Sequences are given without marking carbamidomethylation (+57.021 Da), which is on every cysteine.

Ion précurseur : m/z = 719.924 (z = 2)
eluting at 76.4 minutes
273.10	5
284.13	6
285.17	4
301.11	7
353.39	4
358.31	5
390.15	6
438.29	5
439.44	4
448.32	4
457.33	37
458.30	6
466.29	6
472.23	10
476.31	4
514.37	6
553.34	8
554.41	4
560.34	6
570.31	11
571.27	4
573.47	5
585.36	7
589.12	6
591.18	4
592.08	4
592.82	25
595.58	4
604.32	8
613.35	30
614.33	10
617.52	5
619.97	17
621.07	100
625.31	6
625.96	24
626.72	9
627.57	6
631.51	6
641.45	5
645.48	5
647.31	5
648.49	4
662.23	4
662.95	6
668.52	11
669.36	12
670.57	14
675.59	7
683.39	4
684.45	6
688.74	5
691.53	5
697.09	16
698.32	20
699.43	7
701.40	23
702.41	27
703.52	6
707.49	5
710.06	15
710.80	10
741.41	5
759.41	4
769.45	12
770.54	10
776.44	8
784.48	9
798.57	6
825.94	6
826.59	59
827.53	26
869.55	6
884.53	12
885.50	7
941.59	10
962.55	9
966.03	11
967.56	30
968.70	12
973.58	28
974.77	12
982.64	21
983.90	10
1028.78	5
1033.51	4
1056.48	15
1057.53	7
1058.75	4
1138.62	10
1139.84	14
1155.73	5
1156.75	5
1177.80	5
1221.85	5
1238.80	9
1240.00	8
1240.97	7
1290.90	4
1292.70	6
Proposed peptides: {"VVGPLFGAQIPAAAK": "secure"}
Mods: none | Formula: C68H111N17O17 | Calculated monoisotopic mass: 1437.8344 Da | Intensity explained: 43% | Bonds covered: 10 of 14 | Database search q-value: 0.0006 | Observed mass: 1437.833 Da | Peptide ends: one end was not made by the enzyme | Order not shown by the fragments: G3-P4, P11-A13
Peak identities: b4 (353.39); a5 (438.29); b5-H2O (448.32); y5 (457.33); y5 13C (458.30); b5 (466.29); y6-NH3 (553.34); y6 (570.31); y6 13C (571.27); a6 (585.36); b6 (613.35); b6 13C (614.33); y13++ (621.07); b7 or y14++ (670.57); y7 (698.32); y7 13C (699.43); prec-H2O++ (710.80); b8 (741.41); y8 (769.45); y9 (826.59); y9 13C (827.53); b9 (869.55); y10 (973.58); y10 13C (974.77); b10 (982.64); b13 (1221.85); b14 (1292.70)

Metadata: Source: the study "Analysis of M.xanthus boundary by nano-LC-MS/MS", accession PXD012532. Source organism: Myxococcus xanthus DK 1622. Proteomics of Myxococcus xanthus colony boundaries formed between wild-type DK1622 and the incompatible immunity mutant ΔMXAN_0049 on agar plates. Cells from the boundary zone are compared with cells from non-boundary interaction zones (DK1622 against DK1622 and ΔMXAN_0049 against ΔMXAN_0049), with three biological replicates each. Colony cells at interaction zone scraped from CTT agar, sonicated in PBS, reduced/alkylated, filter desalted, trypsin in-solution digest, ZipTip C18; nano-LC C18 (Reprosil) 120 min gradient, LTQ Orbitrap Velos Pro, DDA top10 CID. Sample conditions: strain: DK1622; material: colony cells from interaction zone; medium: CTT agar (1.5%); pairing: wild type with wild type (non-boundary); genotype: wild type. The proteins were cleaved with trypsin. Spectra were acquired by CID fragmentation; the instrument was LTQ Orbitrap Velos. MS2 resolution: low (0.5 m/z tolerance).